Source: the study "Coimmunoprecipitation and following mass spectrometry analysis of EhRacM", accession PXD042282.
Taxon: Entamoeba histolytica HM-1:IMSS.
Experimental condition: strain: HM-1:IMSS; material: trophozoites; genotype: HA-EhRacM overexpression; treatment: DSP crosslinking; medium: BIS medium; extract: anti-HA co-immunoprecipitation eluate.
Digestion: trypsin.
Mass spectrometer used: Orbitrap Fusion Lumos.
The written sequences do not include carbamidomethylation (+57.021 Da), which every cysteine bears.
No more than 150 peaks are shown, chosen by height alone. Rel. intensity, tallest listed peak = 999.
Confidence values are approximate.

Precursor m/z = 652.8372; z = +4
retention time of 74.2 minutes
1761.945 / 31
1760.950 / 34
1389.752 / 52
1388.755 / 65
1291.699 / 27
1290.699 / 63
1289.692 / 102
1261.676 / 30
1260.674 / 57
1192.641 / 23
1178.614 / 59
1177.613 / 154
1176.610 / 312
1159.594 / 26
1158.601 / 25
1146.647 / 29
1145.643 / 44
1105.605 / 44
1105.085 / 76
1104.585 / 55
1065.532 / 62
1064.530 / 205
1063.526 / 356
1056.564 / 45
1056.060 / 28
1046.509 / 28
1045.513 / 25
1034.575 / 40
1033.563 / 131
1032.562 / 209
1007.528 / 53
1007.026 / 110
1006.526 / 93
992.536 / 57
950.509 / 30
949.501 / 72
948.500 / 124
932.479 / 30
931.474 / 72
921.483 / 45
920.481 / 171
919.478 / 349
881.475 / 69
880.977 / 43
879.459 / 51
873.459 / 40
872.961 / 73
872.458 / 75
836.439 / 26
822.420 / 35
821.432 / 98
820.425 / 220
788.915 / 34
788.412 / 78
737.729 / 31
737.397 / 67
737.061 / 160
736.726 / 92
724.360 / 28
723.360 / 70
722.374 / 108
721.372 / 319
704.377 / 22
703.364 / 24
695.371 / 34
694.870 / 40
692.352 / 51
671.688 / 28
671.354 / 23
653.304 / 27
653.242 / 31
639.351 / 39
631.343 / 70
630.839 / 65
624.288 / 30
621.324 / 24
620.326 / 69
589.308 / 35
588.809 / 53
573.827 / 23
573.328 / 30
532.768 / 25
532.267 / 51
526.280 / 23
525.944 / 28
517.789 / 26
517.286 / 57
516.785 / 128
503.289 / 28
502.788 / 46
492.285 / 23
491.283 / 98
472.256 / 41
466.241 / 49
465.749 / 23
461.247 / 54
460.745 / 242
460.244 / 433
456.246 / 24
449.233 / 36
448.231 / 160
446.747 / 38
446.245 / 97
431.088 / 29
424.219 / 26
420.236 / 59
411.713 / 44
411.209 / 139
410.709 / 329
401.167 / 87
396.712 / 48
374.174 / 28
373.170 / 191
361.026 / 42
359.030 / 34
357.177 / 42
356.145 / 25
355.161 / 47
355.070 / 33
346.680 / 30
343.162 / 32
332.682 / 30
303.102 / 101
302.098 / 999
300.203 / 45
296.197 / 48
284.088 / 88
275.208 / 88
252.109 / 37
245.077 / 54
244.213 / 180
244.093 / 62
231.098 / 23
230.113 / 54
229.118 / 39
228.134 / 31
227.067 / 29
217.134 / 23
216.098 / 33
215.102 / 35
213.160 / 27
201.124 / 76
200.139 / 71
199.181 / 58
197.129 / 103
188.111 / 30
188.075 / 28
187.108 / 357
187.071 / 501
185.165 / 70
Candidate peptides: {"GEDVPVGGHPFQVIIDQVTESEKK": 0.99}
Chemical formula: C115H182N30O39 | Theoretical neutral mass: 2607.3180 Da | Precursor mass error: +0.6 ppm | Explained intensity: 61% | Backbone bonds with an ion: 15 of 23 | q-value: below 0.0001 | Species: Entamoeba histolytica | Residues whose order the peaks leave open: G1-E2, G7-H9, P10-Q12, Q17-V18, S21-E22
Annotation: internal VI-28 at 185.17, b2 at 187.07, internal DV-28 at 187.11, b2 13C at 188.08, internal DV-28 13C at 188.11, internal VP at 197.13, internal QV-28 at 200.14, internal VT at 201.12, internal VI at 213.16, internal DV at 215.10, internal DQ-28 at 216.10, internal ED-18 at 227.07, internal QV at 228.13, internal ID at 229.12, internal TE at 231.10, internal DQ at 244.09, internal ED at 245.08, internal GGH at 252.11, y2 at 275.21, b3-18 at 284.09, internal VPV at 296.20, b3 at 302.10, b3 13C at 303.10, internal DQV at 343.16, internal IDQ at 357.18, a4 at 373.17, a4 13C at 374.17, b4 at 401.17, internal PVGGH at 448.23, internal PVGGH 13C at 449.23, internal IDQV at 456.25, y8-18^2+ at 465.75, y8-17^2+ at 466.24, internal PFQV at 472.26, y4 at 491.28, y4 13C at 492.29, y9^2+ at 532.27, y9^2+ 13C at 532.77, y10^2+ at 588.81, y10^2+ 13C at 589.31, y5 at 620.33, y5 13C at 621.32, y18^3+ at 671.35, y18^3+ 13C at 671.69, y6-18 at 703.36, y19^3+ at 704.38, y6 at 721.37, y6 13C at 722.37, y20^3+ at 736.73, y20^3+ 13C at 737.06, y20^3+ 13C2 at 737.40, y20^3+ 13C3 at 737.73, y15-17^2+ at 872.46, y15-17^2+ 13C at 872.96, y15-17^2+ 13C2 at 873.46, y15^2+ at 880.98, y15^2+ 13C at 881.48, y8-17 at 931.47, y8-17 13C at 932.48, y8 at 948.50, y8 13C at 949.50, y8 13C2 at 950.51, y18^2+ at 1006.53, y18^2+ 13C at 1007.03, y18^2+ 13C2 at 1007.53, y9-18 at 1045.51, y9-17 at 1046.51, y19^2+ at 1056.06, y19^2+ 13C at 1056.56, y9 at 1063.53, y9 13C at 1064.53, y9 13C2 at 1065.53, y20^2+ at 1104.59, y20^2+ 13C at 1105.09, y10-18 at 1158.60, y10-17 at 1159.59, y10 at 1176.61, y10 13C at 1177.61, y10 13C2 at 1178.61, y11 at 1289.69, y11 13C at 1290.70, y11 13C2 at 1291.70, y12 at 1388.76, y12 13C at 1389.75, y15 at 1760.95, y15 13C at 1761.95